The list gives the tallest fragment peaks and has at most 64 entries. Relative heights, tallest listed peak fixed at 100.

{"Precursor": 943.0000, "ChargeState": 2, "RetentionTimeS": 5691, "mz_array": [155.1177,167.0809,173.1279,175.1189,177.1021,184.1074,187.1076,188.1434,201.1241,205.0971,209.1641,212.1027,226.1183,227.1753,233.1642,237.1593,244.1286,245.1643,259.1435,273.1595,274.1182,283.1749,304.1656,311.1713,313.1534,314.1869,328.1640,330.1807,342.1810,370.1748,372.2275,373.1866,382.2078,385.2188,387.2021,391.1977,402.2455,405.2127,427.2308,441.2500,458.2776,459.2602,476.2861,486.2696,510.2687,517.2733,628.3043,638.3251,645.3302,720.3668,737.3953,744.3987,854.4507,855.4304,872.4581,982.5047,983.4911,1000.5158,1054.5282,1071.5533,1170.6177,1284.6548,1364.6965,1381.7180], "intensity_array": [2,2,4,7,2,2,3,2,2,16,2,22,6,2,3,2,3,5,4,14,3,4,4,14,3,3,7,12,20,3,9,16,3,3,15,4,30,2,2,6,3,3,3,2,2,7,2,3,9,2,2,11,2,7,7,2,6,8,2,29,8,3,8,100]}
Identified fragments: y1 +R (175.1189); y3 +NI (402.2455); y4 +D (517.2733); y5 +Q (645.3302); y6 +V (744.3987); y7 +Q (872.4581); y8 +Q (1000.5158); y9 +A (1071.5533); y10 +V (1170.6177); y11 +N (1284.6548); y12 +P (1381.7180); b2 +FG (205.0971); b3 +V (304.1656); b4 +S (391.1977); y3-NH3 (385.2188); y5-NH3 (628.3043); y7-H2O (854.4507); y7-NH3 (855.4304); y8-H2O (982.5047); y8-NH3 (983.4911); y9-NH3 (1054.5282); y12-NH3 (1364.6965); b4-H2O (373.1866); b5-H2O (486.2696); a2 (177.1021); SI-CO internal (173.1279); PN-CO internal (184.1074); VS internal (187.1076); SI internal (201.1241); PN internal (212.1027); GVS-H2O internal (226.1183); GVS internal (244.1286); PNV internal (311.1713); AQQ internal (328.1640); PNVA internal (382.2078); VAQQ internal (427.2308); PNVAQ internal (510.2687); PNVAQQ internal (638.3251)
Likeliest peptide: FGVSIPNVAQQVQDNIR
Estimated confidence: firm, 99%
Competing matches: none
Mods: none
Formula: C82H133N25O26
Theoretical neutral mass: 1883.9854 Da
Cleavages seen: 14 of 16
Protein match: Asp23 family protein (BG04_1377, A0A0B6AAN8)
Protein positions: 83-99
Organism: Priestia megaterium
Measured neutral mass: 1883.985 Da

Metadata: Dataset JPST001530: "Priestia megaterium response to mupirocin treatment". The sample derives from Priestia megaterium NBRC 15308 = ATCC 14581. Cleavage enzyme: trypsin. Instrument | Q Exactive.